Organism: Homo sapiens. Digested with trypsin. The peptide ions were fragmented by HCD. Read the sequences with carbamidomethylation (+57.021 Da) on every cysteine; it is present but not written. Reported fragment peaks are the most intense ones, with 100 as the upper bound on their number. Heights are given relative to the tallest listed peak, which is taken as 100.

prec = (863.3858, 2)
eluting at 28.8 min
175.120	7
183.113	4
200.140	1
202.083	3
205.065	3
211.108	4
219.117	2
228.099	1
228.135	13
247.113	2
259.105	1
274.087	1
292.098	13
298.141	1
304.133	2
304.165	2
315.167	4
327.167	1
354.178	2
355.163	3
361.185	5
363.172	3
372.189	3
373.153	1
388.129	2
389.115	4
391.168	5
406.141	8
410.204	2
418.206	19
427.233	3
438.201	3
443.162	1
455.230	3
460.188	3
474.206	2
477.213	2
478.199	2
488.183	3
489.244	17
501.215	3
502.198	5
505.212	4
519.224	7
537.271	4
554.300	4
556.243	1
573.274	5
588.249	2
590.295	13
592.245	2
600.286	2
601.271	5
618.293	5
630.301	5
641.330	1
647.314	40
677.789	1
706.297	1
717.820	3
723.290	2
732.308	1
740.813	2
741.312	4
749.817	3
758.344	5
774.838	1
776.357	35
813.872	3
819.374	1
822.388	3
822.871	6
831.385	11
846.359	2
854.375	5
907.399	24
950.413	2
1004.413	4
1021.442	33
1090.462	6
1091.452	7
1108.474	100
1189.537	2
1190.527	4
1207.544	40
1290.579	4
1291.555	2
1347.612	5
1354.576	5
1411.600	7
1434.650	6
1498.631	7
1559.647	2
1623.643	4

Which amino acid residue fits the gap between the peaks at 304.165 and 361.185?
They sit 57.020 apart, and that matches glycine (G) (residue mass 57.021).

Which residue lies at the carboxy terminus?
Arginine, symbol R.

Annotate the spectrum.
175.120: y1 +R; 304.165: y2 +E; 361.185: y3 +G; 418.206: y4 +G; 489.244: y5 +A; 590.295: y6 +T; 647.314: y7 +G; 776.357: y8 +E; 907.399: y9 +M; 1021.442: y10 +N; 1108.474: y11 +S; 1207.544: y12 +V; 1354.576: y13 +M[Oxidation]; 677.789: y13^2; 1411.600: y14 +G; 706.297: y14^2; 1498.631: y15 +S; 749.817: y15^2; 228.135: b2 +LN; 315.167: b3 +S; 372.189: b4 +G; 519.224: b5 +M[Oxidation]; 618.293: b6 +V; 819.374: b8 +SN; 950.413: b9 +M; 758.344: y8-H2O; 1004.413: y10-NH3; 1090.462: y11-H2O; 1091.452: y11-NH3; 1189.537: y12-H2O; 1190.527: y12-NH3; 1290.579: y13-CH4SO; 717.820: y15-CH4SO^2; 740.813: y15-H2O^2; 741.312: y15-NH3^2; 211.108: b2-NH3; 298.141: b3-NH3; 354.178: b4-H2O; 355.163: b4-NH3; 455.230: b5-CH4SO; 501.215: b5-H2O; 502.198: b5-NH3; 554.300: b6-CH4SO; 600.286: b6-H2O; 601.271: b6-NH3; 641.330: b7-CH4SO; 200.140: a2; 831.385: p-CH4SO^2; 854.375: p-H2O^2; 202.083: int(NS); 205.065: int(GM[Oxidation]); 219.117: int(M[Oxidation]V-CO); 247.113: int(M[Oxidation]V); 259.105: int(NSG); 274.087: int(SGM[Oxidation]-H2O); 292.098: int(SGM[Oxidation]); 304.133: int(GM[Oxidation]V); 391.168: int(SGM[Oxidation]V); 406.141: int(NSGM[Oxidation])

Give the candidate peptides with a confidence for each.
LNSGM[Oxidation]VSNMEGTAGGER - secure, 99%

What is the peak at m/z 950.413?
The ion b9 gives the peak at m/z 950.413; it corresponds to the first 9 residues (LNSGMVSNM), charge 1+.

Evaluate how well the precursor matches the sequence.
Compared with the calculated m/z (863.3802), the error amounts to +6.5 ppm.

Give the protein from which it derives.
tRNA-splicing endonuclease subunit Sen2 (TSEN2, Q8NCE0), residues 153 to 169.

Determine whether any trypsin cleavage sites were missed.
There are none.